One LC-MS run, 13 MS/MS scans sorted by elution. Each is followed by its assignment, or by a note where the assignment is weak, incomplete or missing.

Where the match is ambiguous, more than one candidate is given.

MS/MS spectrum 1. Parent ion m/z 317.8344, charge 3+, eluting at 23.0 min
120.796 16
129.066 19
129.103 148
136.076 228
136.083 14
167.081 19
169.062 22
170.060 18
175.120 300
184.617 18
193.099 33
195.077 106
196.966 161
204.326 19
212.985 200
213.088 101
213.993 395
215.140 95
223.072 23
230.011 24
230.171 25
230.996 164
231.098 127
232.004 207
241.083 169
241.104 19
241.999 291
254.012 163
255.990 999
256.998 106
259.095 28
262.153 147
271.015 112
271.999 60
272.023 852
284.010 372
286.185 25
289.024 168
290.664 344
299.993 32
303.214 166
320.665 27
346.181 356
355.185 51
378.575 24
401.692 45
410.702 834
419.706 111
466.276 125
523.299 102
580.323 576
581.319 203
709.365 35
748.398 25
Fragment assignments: y1 at 175.120 | y2 at 303.214 | y3 at 466.276 | y4 at 523.299 | y4++ at 262.153 | y5 at 580.323 | y5++ at 290.664 | y6 at 709.365 | y6++ at 355.185 | y7++ at 419.706 | y2-NH3 at 286.185 | y6-H2O++ at 346.181 | y7-H2O++ at 410.702 | a2 at 215.140 | Imm-Y at 136.076
First choice: IEEGGYKR
Estimated probability: 99%
Not ruled out: n/a
Calculated monoisotopic mass: 950.4821 Da; Error: -0.8 ppm

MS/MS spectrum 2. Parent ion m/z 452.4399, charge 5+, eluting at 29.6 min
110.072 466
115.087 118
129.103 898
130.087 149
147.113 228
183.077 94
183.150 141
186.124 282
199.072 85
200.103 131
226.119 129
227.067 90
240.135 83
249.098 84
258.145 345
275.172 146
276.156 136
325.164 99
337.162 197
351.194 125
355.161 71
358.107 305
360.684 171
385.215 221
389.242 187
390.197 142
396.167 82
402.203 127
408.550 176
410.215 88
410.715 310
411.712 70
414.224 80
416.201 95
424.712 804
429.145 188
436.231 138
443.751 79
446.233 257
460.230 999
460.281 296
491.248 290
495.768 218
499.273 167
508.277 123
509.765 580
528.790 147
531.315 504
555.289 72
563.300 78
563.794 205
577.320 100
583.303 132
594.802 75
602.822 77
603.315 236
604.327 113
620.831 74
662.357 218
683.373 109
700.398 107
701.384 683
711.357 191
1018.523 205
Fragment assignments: y1 at 147.113 | y2 at 275.172 | y3 at 390.197 | y4 at 491.248 | y5 at 604.327 | y6 at 701.384 | y6++ at 351.194 | y8++ at 443.751 | y9++ at 508.277 | y11++ at 620.831 | y11+++ at 414.224 | b2 at 200.103 | b3 at 337.162 | b4 at 436.231 | b5 at 583.303 | b6 at 711.357 | b7++ at 424.712 | b8++ at 460.230 | b9 at 1018.523 | b9++ at 509.765 | y1-H2O at 129.103 | y1-NH3 at 130.087 | y2-NH3 at 258.145 | y6-H2O at 683.373 | y9-H2O++ at 499.273 | y10-H2O++ at 563.300 | y10-NH3++ at 563.794 | b2-NH3 at 183.077 | b7-NH3++ at 416.201 | GK internal at 186.124 | PQ internal at 226.119 | PQE internal at 355.161 | Imm-H at 110.072
First choice: AQHVFQHAVPQEGKPITN[Deamidated]QK
Estimated probability: 65%
Not ruled out: AQHVFQHAVPQEGKPITNQ[Deamidated]K, probability 35%
The peaks do not settle the modification site.

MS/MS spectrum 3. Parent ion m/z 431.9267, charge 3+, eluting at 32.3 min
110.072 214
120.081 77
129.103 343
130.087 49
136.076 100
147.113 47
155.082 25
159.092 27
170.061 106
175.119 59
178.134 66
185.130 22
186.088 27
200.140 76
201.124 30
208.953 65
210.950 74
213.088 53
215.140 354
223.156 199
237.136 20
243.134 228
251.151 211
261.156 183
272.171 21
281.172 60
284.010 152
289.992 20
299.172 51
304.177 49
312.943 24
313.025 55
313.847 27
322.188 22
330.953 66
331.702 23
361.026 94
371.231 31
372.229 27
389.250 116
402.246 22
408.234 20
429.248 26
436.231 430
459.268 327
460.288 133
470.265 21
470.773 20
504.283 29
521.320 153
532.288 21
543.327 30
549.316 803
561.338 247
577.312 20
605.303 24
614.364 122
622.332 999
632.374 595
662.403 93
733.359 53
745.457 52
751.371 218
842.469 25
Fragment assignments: y1 at 147.113 | y3 at 261.156 | y4 at 389.250 | y5 at 460.288 | y6 at 561.338 | y6++ at 281.172 | y7 at 632.374 | y8 at 745.457 | b2 at 251.151 | b3 at 322.188 | b4 at 436.231 | b5 at 549.316 | b6 at 662.403 | b6++ at 331.702 | y1-H2O at 129.103 | y1-NH3 at 130.087 | y4-NH3 at 372.229 | y6-H2O at 543.327 | y7-H2O at 614.364 | b3-H2O at 304.177 | b5-NH3 at 532.288 | a2 at 223.156 | a4 at 408.234 | a5 at 521.320 | IA internal at 185.130 | AN internal at 186.088 | AK internal at 200.140 | IAN internal at 299.172 | Imm-H at 110.072
First choice: HIANLLATAKGGK
Estimated probability: 99%
Not ruled out: n/a
Calculated monoisotopic mass: 1292.7565 Da; Error: +1.4 ppm

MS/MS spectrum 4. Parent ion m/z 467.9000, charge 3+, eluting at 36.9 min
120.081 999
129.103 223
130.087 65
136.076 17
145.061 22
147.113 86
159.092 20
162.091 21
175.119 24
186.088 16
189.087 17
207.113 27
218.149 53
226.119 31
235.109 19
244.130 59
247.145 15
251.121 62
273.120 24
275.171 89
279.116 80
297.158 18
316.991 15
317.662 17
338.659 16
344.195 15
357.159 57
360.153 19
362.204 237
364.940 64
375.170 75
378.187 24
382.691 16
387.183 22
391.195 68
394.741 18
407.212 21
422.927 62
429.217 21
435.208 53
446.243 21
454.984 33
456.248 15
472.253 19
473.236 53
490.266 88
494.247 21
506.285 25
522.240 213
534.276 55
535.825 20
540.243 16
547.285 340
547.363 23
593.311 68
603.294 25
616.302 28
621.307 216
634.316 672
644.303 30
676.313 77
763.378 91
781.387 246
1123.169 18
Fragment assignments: y1 at 147.113 | y2 at 218.149 | y3 at 275.171 | y4 at 362.204 | y5 at 490.266 | y6 at 547.285 | y7 at 634.316 | y7++ at 317.662 | y8 at 781.387 | y8++ at 391.195 | b2 at 244.130 | b3 at 375.170 | b4 at 522.240 | b5 at 621.307 | y1-H2O at 129.103 | y1-NH3 at 130.087 | y4-H2O at 344.195 | y5-H2O at 472.253 | y5-NH3 at 473.236 | y7-H2O at 616.302 | y8-H2O at 763.378 | b2-H2O at 226.119 | b3-H2O at 357.159 | b5-H2O at 603.294 | a4 at 494.247 | a5 at 593.311 | SG internal at 145.061 | GQ internal at 186.088 | FS-CO internal at 207.113 | FS internal at 235.109 | FV internal at 247.145 | MF-CO internal at 251.121 | SGQ internal at 273.120 | MF internal at 279.116 | SGQS internal at 360.153 | MFV internal at 378.187 | KMF internal at 407.212 | Imm-F at 120.081
First choice: DKMFVFSGQSGAK
Estimated probability: 99%
Not ruled out: n/a
Calculated monoisotopic mass: 1400.6758 Da; Error: +1.7 ppm

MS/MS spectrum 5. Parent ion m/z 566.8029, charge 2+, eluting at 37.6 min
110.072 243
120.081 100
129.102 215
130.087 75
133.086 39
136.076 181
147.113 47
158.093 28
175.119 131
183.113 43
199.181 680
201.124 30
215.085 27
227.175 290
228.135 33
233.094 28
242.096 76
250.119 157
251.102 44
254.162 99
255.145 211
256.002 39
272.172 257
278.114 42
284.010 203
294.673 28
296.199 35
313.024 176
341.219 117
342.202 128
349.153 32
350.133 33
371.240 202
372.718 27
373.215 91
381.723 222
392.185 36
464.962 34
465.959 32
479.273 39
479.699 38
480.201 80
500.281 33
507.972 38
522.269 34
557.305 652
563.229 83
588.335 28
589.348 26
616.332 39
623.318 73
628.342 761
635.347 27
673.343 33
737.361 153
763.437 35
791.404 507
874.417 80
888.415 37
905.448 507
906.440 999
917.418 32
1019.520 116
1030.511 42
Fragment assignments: y1 at 175.119 | y2 at 272.172 | y3 at 371.240 | y4 at 500.281 | y5 at 557.305 | y6 at 628.342 | y7 at 791.404 | y8 at 906.440 | y9 at 1019.520 | b2 at 227.175 | b3 at 342.202 | y1-NH3 at 158.093 | y2-H2O at 254.162 | y2-NH3 at 255.145 | y8-H2O at 888.415 | a2 at 199.181 | N[Deamidated]YA internal at 350.133 | LN[Deamidated]Y internal at 392.185 | Imm-Y at 136.076
First choice: LLN[Deamidated]YAGEVPR
Estimated probability: 99%
Not ruled out: n/a
Calculated monoisotopic mass: 1131.5924 Da; Error: -1.0 ppm

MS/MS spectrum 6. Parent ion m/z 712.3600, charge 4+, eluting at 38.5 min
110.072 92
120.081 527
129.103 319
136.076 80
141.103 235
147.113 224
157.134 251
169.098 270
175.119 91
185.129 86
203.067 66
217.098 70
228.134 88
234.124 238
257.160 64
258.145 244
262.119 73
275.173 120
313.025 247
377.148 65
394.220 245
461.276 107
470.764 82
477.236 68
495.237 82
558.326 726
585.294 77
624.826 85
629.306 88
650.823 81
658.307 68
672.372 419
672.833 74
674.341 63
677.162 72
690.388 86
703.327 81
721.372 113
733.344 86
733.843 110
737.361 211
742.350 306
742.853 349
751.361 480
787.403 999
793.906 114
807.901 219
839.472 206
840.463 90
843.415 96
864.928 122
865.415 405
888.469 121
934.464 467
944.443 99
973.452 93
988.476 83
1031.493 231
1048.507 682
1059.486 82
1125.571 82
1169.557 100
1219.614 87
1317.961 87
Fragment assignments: y1 at 147.113 | y2 at 275.173 | y4 at 461.276 | y5 at 558.326 | y6 at 672.372 | y7 at 787.403 | y8 at 934.464 | y9 at 1048.507 | y20+++ at 721.372 | b2 at 185.129 | b17++ at 843.415 | y1-H2O at 129.103 | y2-H2O at 257.160 | y2-NH3 at 258.145 | y9-NH3 at 1031.493 | a2 at 157.134 | AP-CO internal at 141.103 | AP internal at 169.098 | IN internal at 228.134 | NF-CO internal at 234.124 | NF internal at 262.119 | NFD internal at 377.148 | Imm-F at 120.081
First choice: LAPASNMTSQRPVSSTGINFDNPSVQK
Estimated probability: 90%
Not ruled out: n/a
Calculated monoisotopic mass: 2845.4029 Da; Error: +2.8 ppm

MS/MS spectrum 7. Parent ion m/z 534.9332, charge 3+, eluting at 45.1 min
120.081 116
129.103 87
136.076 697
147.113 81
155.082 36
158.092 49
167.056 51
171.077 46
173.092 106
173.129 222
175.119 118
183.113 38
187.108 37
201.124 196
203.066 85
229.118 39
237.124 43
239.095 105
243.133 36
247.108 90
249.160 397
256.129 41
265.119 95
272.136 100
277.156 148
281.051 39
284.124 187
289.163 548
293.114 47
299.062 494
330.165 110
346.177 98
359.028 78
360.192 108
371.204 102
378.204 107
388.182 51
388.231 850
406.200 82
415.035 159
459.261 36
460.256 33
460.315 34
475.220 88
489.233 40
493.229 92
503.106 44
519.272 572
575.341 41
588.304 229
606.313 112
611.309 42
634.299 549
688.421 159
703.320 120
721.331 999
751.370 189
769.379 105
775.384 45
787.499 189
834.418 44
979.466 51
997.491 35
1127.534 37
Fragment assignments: y1 at 175.119 | y3 at 289.163 | y4 at 388.231 | y5 at 519.272 | y6 at 634.299 | y7 at 721.331 | y8 at 834.418 | b2 at 277.156 | b3 at 378.204 | b5 at 606.313 | b6 at 769.379 | y1-NH3 at 158.092 | y3-NH3 at 272.136 | y4-NH3 at 371.204 | y7-H2O at 703.320 | y9-H2O at 979.466 | b3-H2O at 360.192 | b4-H2O at 459.261 | b5-H2O at 588.304 | b6-H2O at 751.370 | a2 at 249.160 | TV-CO internal at 173.129 | TV-H2O internal at 183.113 | TV internal at 201.124 | SN[Deamidated] internal at 203.066 | VE internal at 229.118 | YT-CO internal at 237.124 | YT-H2O internal at 247.108 | YT internal at 265.119 | EY internal at 293.114 | TVE internal at 330.165 | EYL internal at 406.200 | YTVE internal at 493.229 | Imm-Y at 136.076
First choice: LYTVEYLSN[Deamidated]MVGGR
Estimated probability: 99%
Not ruled out: n/a
Calculated monoisotopic mass: 1601.7759 Da; Error: +1.1 ppm

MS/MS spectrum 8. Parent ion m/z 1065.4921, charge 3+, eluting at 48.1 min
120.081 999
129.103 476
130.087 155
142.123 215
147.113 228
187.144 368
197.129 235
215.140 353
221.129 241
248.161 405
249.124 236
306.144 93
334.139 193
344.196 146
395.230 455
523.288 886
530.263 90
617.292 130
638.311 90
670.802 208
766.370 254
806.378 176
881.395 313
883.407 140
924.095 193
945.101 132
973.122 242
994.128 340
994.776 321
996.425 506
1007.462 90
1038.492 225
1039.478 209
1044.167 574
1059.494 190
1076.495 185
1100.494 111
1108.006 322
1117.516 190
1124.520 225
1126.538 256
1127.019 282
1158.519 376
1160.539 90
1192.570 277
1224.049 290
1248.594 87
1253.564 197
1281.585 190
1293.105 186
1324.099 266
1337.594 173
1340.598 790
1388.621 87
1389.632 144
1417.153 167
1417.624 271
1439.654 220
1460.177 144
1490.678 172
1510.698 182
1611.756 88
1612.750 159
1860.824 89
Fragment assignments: y1 at 147.113 | y2 at 248.161 | y3 at 395.230 | y5 at 523.288 | y6 at 638.311 | y7 at 766.370 | y8 at 881.395 | y9 at 996.425 | y10 at 1124.520 | y11 at 1253.564 | y12 at 1340.598 | y12++ at 670.802 | y13 at 1439.654 | y14 at 1510.698 | y15 at 1611.756 | y15++ at 806.378 | y19++ at 1039.478 | y20++ at 1108.006 | y21++ at 1158.519 | y22++ at 1224.049 | y24++ at 1324.099 | y25++ at 1388.621 | y26++ at 1417.153 | y27++ at 1490.678 | b2 at 215.140 | b10 at 1117.516 | y1-H2O at 129.103 | y1-NH3 at 130.087 | b2-H2O at 197.129 | b3-H2O at 344.196 | b5-H2O at 530.263 | b6-H2O at 617.292 | a2 at 187.144 | prec-CH4SO+++ at 1044.167 | prec-H2O+++ at 1059.494 | TF-CO internal at 221.129 | TF internal at 249.124 | TFG internal at 306.144 | FGE internal at 334.139 | Imm-F at 120.081 | y15 13C at 1612.750
First choice: LTFGESLMTHAM[Oxidation]TFTAVSEKDDQDGAFTK
Estimated probability: 99%
Not ruled out: n/a
Calculated monoisotopic mass: 3193.4584 Da; Error: -1.2 ppm

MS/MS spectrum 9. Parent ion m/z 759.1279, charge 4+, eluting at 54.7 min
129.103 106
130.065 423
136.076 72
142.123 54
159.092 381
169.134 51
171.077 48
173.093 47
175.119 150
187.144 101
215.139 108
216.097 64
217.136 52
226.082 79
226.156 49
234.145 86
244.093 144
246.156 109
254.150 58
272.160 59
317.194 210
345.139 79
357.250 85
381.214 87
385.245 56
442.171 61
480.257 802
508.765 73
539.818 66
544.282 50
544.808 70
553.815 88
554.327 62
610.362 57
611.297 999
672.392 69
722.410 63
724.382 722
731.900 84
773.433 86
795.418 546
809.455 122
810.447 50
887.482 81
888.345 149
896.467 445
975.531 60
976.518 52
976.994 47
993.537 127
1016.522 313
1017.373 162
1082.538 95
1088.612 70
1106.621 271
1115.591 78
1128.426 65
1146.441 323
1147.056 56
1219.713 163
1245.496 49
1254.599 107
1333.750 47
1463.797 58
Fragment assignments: y1 at 175.119 | y2 at 246.156 | y3 at 317.194 | y4 at 480.257 | y5 at 611.297 | y6 at 724.382 | y7 at 795.418 | y8 at 896.467 | y9 at 1082.538 | y11 at 1254.599 | b2 at 215.139 | b3 at 272.160 | b4 at 385.245 | b8 at 809.455 | b10 at 993.537 | b11 at 1106.621 | b11++ at 553.815 | b12 at 1219.713 | b12++ at 610.362 | b13 at 1333.750 | b14++ at 731.900 | b3-H2O at 254.150 | b10-H2O at 975.531 | b11-H2O at 1088.612 | b11-H2O++ at 544.808 | b22-NH3++ at 1147.056 | a2 at 187.144 | a4 at 357.250 | TA internal at 173.093 | NE-CO internal at 216.097 | NE-H2O internal at 226.082 | NE internal at 244.093 | NET internal at 345.139 | Imm-Y at 136.076 | Imm-W at 159.092
First choice: LTGILSHSPSLLNETSEN[Deamidated]GWTALMYAAR
Estimated probability: 98%
Not ruled out: n/a
Calculated monoisotopic mass: 3032.4913 Da; Error: -2.9 ppm

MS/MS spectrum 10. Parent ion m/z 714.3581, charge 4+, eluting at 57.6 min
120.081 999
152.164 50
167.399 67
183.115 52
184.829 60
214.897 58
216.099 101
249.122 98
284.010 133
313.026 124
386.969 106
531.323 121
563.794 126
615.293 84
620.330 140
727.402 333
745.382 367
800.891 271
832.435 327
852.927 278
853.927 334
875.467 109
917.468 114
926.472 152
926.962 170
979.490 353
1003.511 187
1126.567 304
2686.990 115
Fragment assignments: y4 at 531.323 | y6 at 832.435 | y7 at 979.490 | y8 at 1126.567 | y8++ at 563.794 | y9++ at 620.330 | y11++ at 745.382 | y13++ at 852.927 | y14++ at 926.472 | b6 at 727.402 | b8 at 1003.511 | y12-NH3++ at 800.891 | y14-H2O++ at 917.468 | SQ internal at 216.099 | Imm-F at 120.081
First choice: KLNIEEFEFSQSYLFFWDKVER
Estimated probability: 90%
Not ruled out: n/a
Calculated monoisotopic mass: 2853.4014 Da; Error: +0.7 ppm

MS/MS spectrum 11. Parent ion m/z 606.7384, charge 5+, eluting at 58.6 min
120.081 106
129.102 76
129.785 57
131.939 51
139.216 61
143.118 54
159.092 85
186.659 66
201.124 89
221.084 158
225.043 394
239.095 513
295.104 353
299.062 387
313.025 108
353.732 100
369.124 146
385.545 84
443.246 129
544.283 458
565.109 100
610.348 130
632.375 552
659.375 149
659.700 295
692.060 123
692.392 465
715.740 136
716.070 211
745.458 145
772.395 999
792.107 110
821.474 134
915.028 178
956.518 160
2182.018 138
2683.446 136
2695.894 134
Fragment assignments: y7 at 632.375 | y8 at 745.458 | y16++ at 821.474 | y19+++ at 692.060 | y20+++ at 715.740 | b5 at 544.283 | b7 at 772.395 | b8++ at 443.246 | b9 at 956.518 | y1-H2O at 129.102 | Imm-F at 120.081 | Imm-W at 159.092 | y20+++ 13C at 716.070
First choice: SRQTALDIAVFWGYKHIANLLATAKGGK
Estimated probability: 90%
Not ruled out: n/a
Calculated monoisotopic mass: 3028.6611 Da; Error: -1.8 ppm

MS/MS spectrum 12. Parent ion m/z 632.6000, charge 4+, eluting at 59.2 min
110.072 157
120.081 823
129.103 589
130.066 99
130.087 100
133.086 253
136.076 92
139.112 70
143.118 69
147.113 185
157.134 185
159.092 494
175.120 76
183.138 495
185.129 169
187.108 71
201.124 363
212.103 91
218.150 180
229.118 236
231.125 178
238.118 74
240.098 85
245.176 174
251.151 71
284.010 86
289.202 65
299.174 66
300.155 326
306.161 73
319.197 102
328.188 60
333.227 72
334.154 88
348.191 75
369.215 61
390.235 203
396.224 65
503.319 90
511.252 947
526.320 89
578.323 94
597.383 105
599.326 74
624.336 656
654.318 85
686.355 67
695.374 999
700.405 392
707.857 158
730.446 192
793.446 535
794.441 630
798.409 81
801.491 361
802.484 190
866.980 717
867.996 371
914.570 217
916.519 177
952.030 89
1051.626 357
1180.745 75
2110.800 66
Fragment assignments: y1 at 147.113 | y2 at 218.150 | y3 at 319.197 | y4 at 390.235 | y5 at 503.319 | y7 at 730.446 | y8 at 801.491 | y9 at 914.570 | y10 at 1051.626 | y10++ at 526.320 | y13++ at 700.405 | y14++ at 793.446 | y15++ at 866.980 | y15+++ at 578.323 | y16++ at 916.519 | y17++ at 952.030 | y1-H2O at 129.103 | y1-NH3 at 130.087 | y2-NH3 at 201.124 | y4-NH3++ at 187.108 | b14-H2O++ at 798.409 | AL-CO internal at 157.134 | AL internal at 185.129 | LD internal at 229.118 | HI internal at 251.151 | IAN internal at 299.174 | ALD internal at 300.155 | FW-CO internal at 306.161 | FW internal at 334.154 | Imm-H at 110.072 | Imm-F at 120.081 | Imm-Y at 136.076 | Imm-W at 159.092
First choice: [Gln->pyro-Glu]-QTALDIAVFWGYKHIANLLATAK
Estimated probability: 99%
Not ruled out: n/a
Calculated monoisotopic mass: 2526.3635 Da; Error: +2.9 ppm

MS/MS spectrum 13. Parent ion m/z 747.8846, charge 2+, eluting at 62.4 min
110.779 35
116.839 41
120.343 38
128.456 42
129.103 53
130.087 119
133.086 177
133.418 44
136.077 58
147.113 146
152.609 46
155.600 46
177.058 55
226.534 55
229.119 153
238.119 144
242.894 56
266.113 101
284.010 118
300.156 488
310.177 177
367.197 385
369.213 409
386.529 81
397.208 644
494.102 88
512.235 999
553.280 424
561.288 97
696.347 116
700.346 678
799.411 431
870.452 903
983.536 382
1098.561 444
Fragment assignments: y1 at 147.113 | y2 at 310.177 | y3 at 367.197 | y4 at 553.280 | y5 at 700.346 | y6 at 799.411 | y7 at 870.452 | y8 at 983.536 | y9 at 1098.561 | b4 at 397.208 | b5 at 512.235 | y1-H2O at 129.103 | y1-NH3 at 130.087 | b3-H2O at 266.113 | a4 at 369.213 | LD internal at 229.119 | ALD internal at 300.156 | Imm-Y at 136.077
First choice: [Gln->pyro-Glu]-QTALDIAVFWGYK
Estimated probability: 99%
Not ruled out: n/a
Calculated monoisotopic mass: 1493.7555 Da; Error: -0.5 ppm

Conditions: The sample comes from Homo sapiens. Protease: trypsin. Fragmentation mode: HCD.